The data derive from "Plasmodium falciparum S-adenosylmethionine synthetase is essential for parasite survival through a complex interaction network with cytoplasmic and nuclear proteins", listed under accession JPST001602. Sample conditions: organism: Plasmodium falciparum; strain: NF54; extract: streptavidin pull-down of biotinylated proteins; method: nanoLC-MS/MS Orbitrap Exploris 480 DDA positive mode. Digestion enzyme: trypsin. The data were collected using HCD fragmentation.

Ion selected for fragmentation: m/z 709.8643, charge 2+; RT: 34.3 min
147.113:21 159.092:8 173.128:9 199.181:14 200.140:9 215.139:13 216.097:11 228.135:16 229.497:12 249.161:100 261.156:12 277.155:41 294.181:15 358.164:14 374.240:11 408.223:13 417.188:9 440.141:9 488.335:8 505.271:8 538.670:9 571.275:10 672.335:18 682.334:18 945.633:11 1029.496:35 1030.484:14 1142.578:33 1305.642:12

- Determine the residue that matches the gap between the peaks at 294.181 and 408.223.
  For a gap of 114.042, the match is asparagine (N), with residue mass 114.043.

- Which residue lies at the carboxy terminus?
  K = lysine.

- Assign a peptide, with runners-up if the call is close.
  IYIDEITYNFK
Assignment confidence: 99%

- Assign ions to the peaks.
  147.113 y1, 215.139 internal IT, 249.161 a2, 277.155 b2, 294.181 y2, 358.164 internal IDE, 408.223 y3, 505.271 b4, 672.335 y5, 1029.496 y8, 1142.578 y9, 1305.642 y10

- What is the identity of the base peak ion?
  m/z 249.161 = a2; the first 2 residues (IY), charge 1+, minus CO.

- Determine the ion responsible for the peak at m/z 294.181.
  The identity of the m/z 294.181 peak is y2: the last 2 residues (FK), charge 1+.

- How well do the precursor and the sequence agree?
  Calc. m/z 709.8637, error +0.8 ppm.

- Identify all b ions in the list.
  b2 and b4.